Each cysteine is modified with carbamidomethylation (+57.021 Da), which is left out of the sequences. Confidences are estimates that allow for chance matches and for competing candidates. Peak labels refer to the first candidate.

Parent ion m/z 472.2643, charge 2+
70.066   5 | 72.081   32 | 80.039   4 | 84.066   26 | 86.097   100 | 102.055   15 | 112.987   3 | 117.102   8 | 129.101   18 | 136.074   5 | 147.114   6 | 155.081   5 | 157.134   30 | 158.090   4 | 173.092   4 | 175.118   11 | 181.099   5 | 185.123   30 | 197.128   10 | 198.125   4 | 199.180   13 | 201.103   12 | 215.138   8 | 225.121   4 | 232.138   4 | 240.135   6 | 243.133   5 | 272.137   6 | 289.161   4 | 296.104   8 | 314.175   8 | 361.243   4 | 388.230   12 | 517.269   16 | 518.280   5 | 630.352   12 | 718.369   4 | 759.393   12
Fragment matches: 86.10 imm. L/I | 72.08 imm. V | 157.13 a2+ | 517.27 y4+ | 102.06 imm. E | 759.39 y6+ | 388.23 y3+ | 630.35 y5+ | 175.12 y1+ | 215.14 internal EI-CO | 314.18 b3+ | 272.14 y2-NH3+ | 243.13 internal EI | 289.16 y2+ | 225.12 internal EI-H2O | 158.09 y1-NH3+
Best hit: LAEIEVNR
Probability: 0.99
Mods: none
Error: +0.6 ppm
Intensity explained: 59%
Cleavages seen: 6 of 7
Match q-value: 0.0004
Species: Streptococcus pneumoniae
Order not shown by the fragments: L1-A2

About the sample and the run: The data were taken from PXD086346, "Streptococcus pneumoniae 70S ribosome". Derived from Streptococcus pneumoniae TIGR4. Sample details: strain: TIGR4; material: purified 70S ribosome; genotype: wild type; extract: in-gel trypsin digest, three gel slices. The protein sample was treated with trypsin for digestion. Note that the instrument was Q Exactive HF.